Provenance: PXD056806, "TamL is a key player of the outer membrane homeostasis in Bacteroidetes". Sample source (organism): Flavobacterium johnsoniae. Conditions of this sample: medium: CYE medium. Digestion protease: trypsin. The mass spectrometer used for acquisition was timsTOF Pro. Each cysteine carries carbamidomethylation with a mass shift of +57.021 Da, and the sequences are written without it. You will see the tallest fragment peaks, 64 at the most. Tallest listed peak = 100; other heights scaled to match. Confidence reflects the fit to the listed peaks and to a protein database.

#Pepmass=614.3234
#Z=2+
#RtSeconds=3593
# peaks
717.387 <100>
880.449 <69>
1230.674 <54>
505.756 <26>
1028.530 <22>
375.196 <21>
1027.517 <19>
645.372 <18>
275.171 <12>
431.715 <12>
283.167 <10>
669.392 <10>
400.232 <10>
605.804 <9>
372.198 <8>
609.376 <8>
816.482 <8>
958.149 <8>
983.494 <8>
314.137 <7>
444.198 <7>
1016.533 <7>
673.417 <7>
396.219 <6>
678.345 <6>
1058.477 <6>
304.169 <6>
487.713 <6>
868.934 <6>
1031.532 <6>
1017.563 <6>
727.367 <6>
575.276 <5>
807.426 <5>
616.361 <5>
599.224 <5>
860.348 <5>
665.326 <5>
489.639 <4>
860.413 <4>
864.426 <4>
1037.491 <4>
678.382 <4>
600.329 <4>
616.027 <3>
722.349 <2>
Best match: SLFYTQLEAR - high
Mods: none
Calculated monoisotopic mass: 1226.6295 Da
Mass error: +2.2 ppm
Explained intensity: 43%
Cleavages seen: 4 of 9
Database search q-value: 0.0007
Protein: DUF6298 domain-containing protein (Fjoh_4090, A5FCG5)
Taxon: Flavobacterium johnsoniae
Peaks accounted for:
* 375.196 = y3
* 717.387 = y6
* 880.449 = y7
* 1027.517 = y8
* 505.756 = y8-NH3++
* 722.349 = b6-H2O
* 605.804 = precursor-NH3++